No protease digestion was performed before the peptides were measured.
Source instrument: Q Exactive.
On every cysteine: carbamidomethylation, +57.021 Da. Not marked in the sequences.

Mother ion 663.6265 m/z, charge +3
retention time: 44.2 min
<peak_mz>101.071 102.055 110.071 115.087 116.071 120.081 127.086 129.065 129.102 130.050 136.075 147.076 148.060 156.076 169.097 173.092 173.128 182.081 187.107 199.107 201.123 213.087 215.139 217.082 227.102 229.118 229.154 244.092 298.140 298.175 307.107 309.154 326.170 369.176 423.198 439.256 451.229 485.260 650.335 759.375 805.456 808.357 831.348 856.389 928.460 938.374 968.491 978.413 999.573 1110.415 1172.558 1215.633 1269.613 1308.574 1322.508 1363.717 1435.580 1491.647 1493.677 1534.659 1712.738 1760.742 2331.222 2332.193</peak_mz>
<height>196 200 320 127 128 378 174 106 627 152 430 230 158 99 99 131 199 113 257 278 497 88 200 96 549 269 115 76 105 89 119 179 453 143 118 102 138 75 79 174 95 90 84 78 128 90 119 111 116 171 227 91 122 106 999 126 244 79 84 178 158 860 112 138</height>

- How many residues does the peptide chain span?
  17 residues long.

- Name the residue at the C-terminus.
  Glutamine (Q).

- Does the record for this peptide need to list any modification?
  Nope.

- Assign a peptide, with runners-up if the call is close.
  VEPEVLPDGDHDLEHCQ
Match confidence: 0.99

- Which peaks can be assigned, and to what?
  immonium Q (101.071) | immonium E (102.055) | immonium H (110.071) | y1-H2O (129.065) | y1-NH3 (130.050) | y1 (147.076) | a2 (201.123) | b2 (229.118) | a3 (298.175) | y2 (307.107) | b3 (326.170) | internal PEVL (439.256) | y7 (938.374) | y9 (1110.415) | y11 (1322.508) | y12 (1435.580) | y13 (1534.659) | y15 (1760.742)

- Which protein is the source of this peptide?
  Fructose-bisphosphate aldolase B (Aldob, Q91Y97), residues 187 to 203.

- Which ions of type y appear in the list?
  y1, y2, y7, y9, y11, y12, y13 and y15.